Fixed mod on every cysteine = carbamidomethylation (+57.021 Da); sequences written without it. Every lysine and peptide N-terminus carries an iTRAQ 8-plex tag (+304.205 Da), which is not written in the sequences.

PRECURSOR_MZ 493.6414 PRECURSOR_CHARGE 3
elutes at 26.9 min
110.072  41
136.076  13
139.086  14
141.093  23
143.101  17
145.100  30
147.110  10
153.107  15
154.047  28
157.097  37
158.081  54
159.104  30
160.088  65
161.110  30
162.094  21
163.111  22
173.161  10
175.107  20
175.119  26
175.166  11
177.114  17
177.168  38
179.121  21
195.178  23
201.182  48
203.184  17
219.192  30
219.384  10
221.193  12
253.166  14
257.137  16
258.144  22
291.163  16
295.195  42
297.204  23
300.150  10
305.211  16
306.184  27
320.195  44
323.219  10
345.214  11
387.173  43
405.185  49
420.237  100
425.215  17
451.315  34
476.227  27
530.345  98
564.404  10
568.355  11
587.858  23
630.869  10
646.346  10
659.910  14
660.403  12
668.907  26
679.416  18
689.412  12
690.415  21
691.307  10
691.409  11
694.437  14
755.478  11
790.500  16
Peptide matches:
1) DLRPEIK (prob. 0.90)
Modifications: only the fixed ones
Formula: C52[13C]14H115N17[15N]2O18
Mass error: -3.7 ppm
Bond coverage: 4 of 6
Observed mass: 1477.902 Da
Order not shown by the fragments: L2-R3, P4-E5
Ions assigned:
110.072  41 = unknown
136.076  13 = unknown
139.086  14 = unknown
141.093  23 = unknown
143.101  17 = unknown
145.100  30 = unknown
147.110  10 = unknown
153.107  15 = unknown
154.047  28 = unknown
157.097  37 = unknown
158.081  54 = unknown
159.104  30 = unknown
160.088  65 = unknown
161.110  30 = unknown
162.094  21 = unknown
163.111  22 = unknown
173.161  10 = unknown
175.107  20 = unknown
175.119  26 = unknown
175.166  11 = unknown
177.114  17 = unknown
177.168  38 = unknown
179.121  21 = unknown
195.178  23 = unknown
201.182  48 = unknown
203.184  17 = unknown
219.192  30 = unknown
219.384  10 = unknown
221.193  12 = unknown
253.166  14 = unknown
257.137  16 = unknown
258.144  22 = unknown
291.163  16 = unknown
295.195  42 = unknown
297.204  23 = unknown
300.150  10 = unknown
305.211  16 = cleaved tag
306.184  27 = unknown
320.195  44 = unknown
323.219  10 = unknown
345.214  11 = b3^2
387.173  43 = unknown
405.185  49 = unknown
420.237  100 = b1
425.215  17 = unknown
451.315  34 = y1
476.227  27 = unknown
530.345  98 = y6^2
564.404  10 = y2
568.355  11 = unknown
587.858  23 = unknown
630.869  10 = unknown
646.346  10 = unknown
659.910  14 = unknown
660.403  12 = unknown
668.907  26 = unknown
679.416  18 = unknown
689.412  12 = b3
690.415  21 = unknown
691.307  10 = unknown
691.409  11 = unknown
694.437  14 = unknown
755.478  11 = unknown
790.500  16 = y4

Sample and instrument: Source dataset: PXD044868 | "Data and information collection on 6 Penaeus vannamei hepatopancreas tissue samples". Sample species: Penaeus vannamei. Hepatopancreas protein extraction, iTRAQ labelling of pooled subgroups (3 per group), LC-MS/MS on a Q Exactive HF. Proteolysis: trypsin. Data acquired on Q Exactive HF.